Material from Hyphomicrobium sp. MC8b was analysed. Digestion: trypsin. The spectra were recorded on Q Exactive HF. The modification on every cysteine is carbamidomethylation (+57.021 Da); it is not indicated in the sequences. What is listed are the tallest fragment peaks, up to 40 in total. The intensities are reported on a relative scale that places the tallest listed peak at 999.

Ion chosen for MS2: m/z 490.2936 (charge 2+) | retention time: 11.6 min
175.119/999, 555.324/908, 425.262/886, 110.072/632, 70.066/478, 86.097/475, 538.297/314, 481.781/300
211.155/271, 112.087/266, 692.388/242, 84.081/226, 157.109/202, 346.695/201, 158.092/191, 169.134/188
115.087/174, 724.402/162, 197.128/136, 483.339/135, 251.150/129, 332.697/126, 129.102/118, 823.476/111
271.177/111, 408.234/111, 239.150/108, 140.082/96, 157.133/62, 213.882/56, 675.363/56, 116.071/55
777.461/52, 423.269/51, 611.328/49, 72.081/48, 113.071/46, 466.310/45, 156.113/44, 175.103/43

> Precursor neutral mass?
Applying (m/z − 1.00728) × 2 yields 978.573 Da.

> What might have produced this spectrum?
* RVIADHLR - 99%

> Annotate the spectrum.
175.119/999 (y(1)), 555.324/908 (b(5)), 425.262/886 (y(3)), 110.072/632 (immonium H), 70.066/478 (n/a), 86.097/475 (immonium L/I), 538.297/314 (b(5)-17), 481.781/300 (prec-17^2)
211.155/271 (n/a), 112.087/266 (immonium R-17), 692.388/242 (b(6)), 84.081/226 (n/a), 157.109/202 (y(1)-18), 346.695/201 (b(6)^2), 158.092/191 (y(1)-17), 169.134/188 (n/a)
115.087/174 (n/a), 724.402/162 (y(6)), 197.128/136 (n/a), 483.339/135 (n/a), 251.150/129 (internal-HL), 332.697/126 (n/a), 129.102/118 (n/a), 823.476/111 (y(7))
271.177/111 (y(2)-17), 408.234/111 (y(3)-17), 239.150/108 (b(2)-17), 140.082/96 (n/a), 157.133/62 (n/a), 213.882/56 (n/a), 675.363/56 (b(6)-17), 116.071/55 (n/a)
777.461/52 (n/a), 423.269/51 (b(4)-17), 611.328/49 (y(5)), 72.081/48 (immonium V), 113.071/46 (n/a), 466.310/45 (n/a), 156.113/44 (n/a), 175.103/43 (n/a)

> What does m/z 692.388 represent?
You are looking at b(6) at m/z 692.388, which corresponds to the first 6 residues (RVIADH), charge 1+.

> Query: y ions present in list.
y1, y3, y5, y6 and y7.